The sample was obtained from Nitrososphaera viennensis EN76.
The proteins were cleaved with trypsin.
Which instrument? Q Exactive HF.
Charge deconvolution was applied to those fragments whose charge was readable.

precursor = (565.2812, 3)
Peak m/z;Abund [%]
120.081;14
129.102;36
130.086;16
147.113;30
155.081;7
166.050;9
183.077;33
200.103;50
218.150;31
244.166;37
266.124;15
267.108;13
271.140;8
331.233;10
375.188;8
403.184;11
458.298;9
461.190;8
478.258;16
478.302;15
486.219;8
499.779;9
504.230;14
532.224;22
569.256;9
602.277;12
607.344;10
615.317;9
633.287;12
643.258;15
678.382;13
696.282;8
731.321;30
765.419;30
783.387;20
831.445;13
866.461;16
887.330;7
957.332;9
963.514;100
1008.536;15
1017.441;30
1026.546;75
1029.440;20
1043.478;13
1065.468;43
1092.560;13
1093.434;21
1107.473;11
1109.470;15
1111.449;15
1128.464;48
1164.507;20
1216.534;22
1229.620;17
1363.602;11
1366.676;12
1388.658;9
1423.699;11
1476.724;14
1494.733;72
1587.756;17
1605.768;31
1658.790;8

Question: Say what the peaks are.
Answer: [(963.514, "y9"), (1494.733, "y14"), (200.103, "b2"), (129.102, "y1-H2O"), (183.077, "b2-NH3"), (218.150, "y2"), (1605.768, "y15-NH3"), (765.419, "y7"), (147.113, "y1"), (731.321, "b7"), (1216.534, "b12"), (1229.620, "y11"), (866.461, "y8"), (130.086, "y1-NH3"), (266.124, "internal AGH"), (478.302, "y4"), (120.081, "immonium F"), (1476.724, "y14-H2O"), (678.382, "y6"), (1092.560, "y10"), (267.108, "internal HE"), (633.287, "internal PTSAEF"), (602.277, "b6"), (1366.676, "y12"), (1363.602, "b13"), (403.184, "internal AGHH"), (1423.699, "y13"), (607.344, "y5"), (331.233, "y3"), (615.317, "y11 2+"), (271.140, "b3"), (486.219, "internal PTSAE"), (461.190, "internal GHHE")]

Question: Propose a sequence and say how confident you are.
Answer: AQAGHHEPTSAEFIAK
Certainty: near certain

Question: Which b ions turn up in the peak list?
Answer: b2, b3, b6, b7, b12 and b13.